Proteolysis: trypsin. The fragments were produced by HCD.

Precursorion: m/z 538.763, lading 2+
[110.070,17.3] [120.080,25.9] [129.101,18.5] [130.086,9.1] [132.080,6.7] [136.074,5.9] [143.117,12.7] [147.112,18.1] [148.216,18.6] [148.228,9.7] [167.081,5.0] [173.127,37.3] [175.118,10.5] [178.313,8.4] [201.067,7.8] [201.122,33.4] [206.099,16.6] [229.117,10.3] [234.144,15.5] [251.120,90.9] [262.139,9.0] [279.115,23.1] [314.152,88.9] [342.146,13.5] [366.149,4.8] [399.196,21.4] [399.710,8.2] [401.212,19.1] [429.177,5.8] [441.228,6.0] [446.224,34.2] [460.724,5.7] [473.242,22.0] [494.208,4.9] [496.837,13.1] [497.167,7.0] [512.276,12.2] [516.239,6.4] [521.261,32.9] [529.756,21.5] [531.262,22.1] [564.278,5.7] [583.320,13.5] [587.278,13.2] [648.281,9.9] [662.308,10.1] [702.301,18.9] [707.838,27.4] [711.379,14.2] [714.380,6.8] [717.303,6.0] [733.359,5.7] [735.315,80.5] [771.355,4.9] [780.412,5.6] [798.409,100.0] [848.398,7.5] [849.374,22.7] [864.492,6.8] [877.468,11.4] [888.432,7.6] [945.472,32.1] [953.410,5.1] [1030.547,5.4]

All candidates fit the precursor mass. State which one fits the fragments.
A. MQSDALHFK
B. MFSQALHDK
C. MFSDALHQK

B

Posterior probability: 99%
Interpreted peaks: y_7 (798.41), a_2 (251.12), y_8 (945.47), immonium F (120.08), b_2 (279.12), y_8(2+) (473.24), p-H2O(2+) (529.76), y_3 (399.20), y_1-H2O (129.10), y_1 (147.11), immonium H (110.07), y_6 (711.38), y_5 (583.32), y_4 (512.28), y_1-NH3 (130.09), y_2 (262.14), y_7(2+) (399.71), y_7-H2O (780.41), b_4 (494.21), b_3 (366.15)